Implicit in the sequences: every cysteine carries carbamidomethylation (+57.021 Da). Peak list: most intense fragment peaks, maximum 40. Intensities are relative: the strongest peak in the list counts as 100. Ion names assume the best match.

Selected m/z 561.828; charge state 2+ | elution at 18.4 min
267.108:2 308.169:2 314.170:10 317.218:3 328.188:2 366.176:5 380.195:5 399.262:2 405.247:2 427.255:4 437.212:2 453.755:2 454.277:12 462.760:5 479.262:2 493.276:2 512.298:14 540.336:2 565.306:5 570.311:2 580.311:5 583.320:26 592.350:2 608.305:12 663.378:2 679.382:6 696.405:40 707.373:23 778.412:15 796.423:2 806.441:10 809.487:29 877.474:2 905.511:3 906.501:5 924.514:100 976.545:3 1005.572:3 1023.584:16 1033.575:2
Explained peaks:
mz,ion
317.218,y3
454.277,y4
583.320,y5
696.405,y6
809.487,y7
405.247,y7 2+
924.514,y8
462.760,y8 2+
1023.584,y9
512.298,y9 2+
314.170,b3
427.255,b4
540.336,b5
806.441,b7
905.511,b8
976.545,b9
565.306,y5-H2O
679.382,y6-NH3
906.501,y8-H2O
453.755,y8-H2O 2+
1005.572,y9-H2O
399.262,a4
267.108,internal EH
328.188,internal VDL
366.176,internal EHV
380.195,internal LEH
437.212,internal EHVA
479.262,internal LEHV
493.276,internal LLEH
ID: VVDLLEHVAK
Confidence: secure, 99%
Elemental formula: C51H87N13O15
Theoretical neutral mass: 1121.6445 Da
Share of listed intensity explained: 82%
Precursor neutral mass: 1121.641 Da
Residues whose order the peaks leave open: none

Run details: Organisms in this study: Pichia kudriavzevii and Pichia kluyveri. Digestion was done with trypsin. The peptides were measured on timsTOF Pro.